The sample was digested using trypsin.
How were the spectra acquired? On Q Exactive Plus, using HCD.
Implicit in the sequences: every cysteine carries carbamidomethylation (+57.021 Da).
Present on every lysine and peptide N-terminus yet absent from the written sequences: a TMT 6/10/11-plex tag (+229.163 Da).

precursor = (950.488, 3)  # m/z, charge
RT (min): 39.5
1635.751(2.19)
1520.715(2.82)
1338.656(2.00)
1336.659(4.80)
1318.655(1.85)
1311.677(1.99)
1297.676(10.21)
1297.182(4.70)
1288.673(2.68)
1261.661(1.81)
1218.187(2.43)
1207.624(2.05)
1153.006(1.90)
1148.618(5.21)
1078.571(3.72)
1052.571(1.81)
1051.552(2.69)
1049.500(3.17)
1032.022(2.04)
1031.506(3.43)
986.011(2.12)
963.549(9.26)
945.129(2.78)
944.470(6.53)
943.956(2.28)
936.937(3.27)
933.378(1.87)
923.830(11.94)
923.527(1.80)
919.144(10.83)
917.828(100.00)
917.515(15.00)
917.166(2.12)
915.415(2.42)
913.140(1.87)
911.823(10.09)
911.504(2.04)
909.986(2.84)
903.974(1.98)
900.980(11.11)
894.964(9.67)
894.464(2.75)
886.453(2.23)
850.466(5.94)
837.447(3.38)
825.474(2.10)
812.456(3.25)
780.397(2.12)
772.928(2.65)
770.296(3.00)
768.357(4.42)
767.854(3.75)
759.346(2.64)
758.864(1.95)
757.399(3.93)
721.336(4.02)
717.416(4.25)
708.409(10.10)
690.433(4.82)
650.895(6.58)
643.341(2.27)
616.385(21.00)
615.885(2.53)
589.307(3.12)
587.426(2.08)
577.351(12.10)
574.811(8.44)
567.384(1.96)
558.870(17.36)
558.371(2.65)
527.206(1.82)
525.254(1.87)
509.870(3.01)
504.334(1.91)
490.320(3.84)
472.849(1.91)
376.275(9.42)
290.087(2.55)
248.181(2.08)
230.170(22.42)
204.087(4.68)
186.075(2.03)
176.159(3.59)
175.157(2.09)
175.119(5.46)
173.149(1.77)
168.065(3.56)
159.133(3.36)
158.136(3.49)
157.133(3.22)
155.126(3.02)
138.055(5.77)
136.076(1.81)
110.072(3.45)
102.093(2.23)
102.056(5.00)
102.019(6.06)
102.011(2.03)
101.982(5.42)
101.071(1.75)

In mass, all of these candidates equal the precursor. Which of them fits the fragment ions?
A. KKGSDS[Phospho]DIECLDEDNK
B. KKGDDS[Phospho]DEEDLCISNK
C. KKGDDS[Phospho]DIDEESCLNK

B = KKGDDS[Phospho]DEEDLCISNK.

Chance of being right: 0.99
Peak assignments:
- 376.28: y1
- 490.32: y2
- 577.35: y3
- 690.43: y4
- 850.47: y5
- 963.55: y6
- 1078.57: y7
- 1207.62: y8
- 1336.66: y9
- 587.43: b1
- 472.85: b2^2
- 558.87: b4^2
- 616.39: b5^2
- 757.40: b7^2
- 886.45: b9^2
- 943.96: b10^2
- 1318.66: y9-18
- 1520.72: y11-98
- 1635.75: y12-98
- 650.90: b6-98^2
- 708.41: b7-98^2
- 772.93: b8-98^2
- 837.45: b9-98^2
- 894.96: b10-98^2
- 1031.51: b12-98^2
- 917.83: parent-98^3
- 944.47: parent-18^3
- 102.06: immonium E
- 230.17: intact tag